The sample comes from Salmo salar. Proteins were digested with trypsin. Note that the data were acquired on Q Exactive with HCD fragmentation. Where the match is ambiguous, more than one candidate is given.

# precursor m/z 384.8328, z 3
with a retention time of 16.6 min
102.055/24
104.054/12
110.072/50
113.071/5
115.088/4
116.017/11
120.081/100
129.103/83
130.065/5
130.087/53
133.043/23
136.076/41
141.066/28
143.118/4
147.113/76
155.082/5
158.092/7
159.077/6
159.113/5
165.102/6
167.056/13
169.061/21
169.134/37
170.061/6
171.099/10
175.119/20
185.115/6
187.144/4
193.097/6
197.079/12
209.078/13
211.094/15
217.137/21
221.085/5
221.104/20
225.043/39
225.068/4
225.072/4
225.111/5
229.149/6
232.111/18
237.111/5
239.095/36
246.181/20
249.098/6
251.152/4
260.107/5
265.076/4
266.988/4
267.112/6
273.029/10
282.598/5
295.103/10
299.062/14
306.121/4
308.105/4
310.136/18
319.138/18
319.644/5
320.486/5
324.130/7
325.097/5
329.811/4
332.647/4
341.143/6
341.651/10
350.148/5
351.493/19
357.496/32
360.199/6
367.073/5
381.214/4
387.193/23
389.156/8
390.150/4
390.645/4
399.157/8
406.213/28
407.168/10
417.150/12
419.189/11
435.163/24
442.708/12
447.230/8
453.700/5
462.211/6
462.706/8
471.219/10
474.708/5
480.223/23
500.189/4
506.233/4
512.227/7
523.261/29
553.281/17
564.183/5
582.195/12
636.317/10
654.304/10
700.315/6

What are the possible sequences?
#1 EGEHM[Oxidation]FC[Carbamidomethyl]VK [secure, 99%]

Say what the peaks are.
m/z 102.055: a1
m/z 104.054: M immonium
m/z 110.072: H immonium
m/z 120.081: F immonium
m/z 129.103: y1-H2O
m/z 130.087: y1-NH3
m/z 133.043: C(cam) immonium
m/z 147.113: y1
m/z 159.077: a2
m/z 169.061: b2-H2O
m/z 246.181: y2
m/z 306.121: internal-GEH-H2O
m/z 324.130: internal-GEH
m/z 387.193: y6-CH4SO 2+
m/z 406.213: y3
m/z 419.189: y6 2+
m/z 435.163: b4-H2O
m/z 474.708: y7-H2O 2+
m/z 480.223: y8-CH4SO 2+
m/z 512.227: y8 2+
m/z 553.281: y4
m/z 582.195: b5-H2O
m/z 636.317: y5-CH4SO
m/z 700.315: y5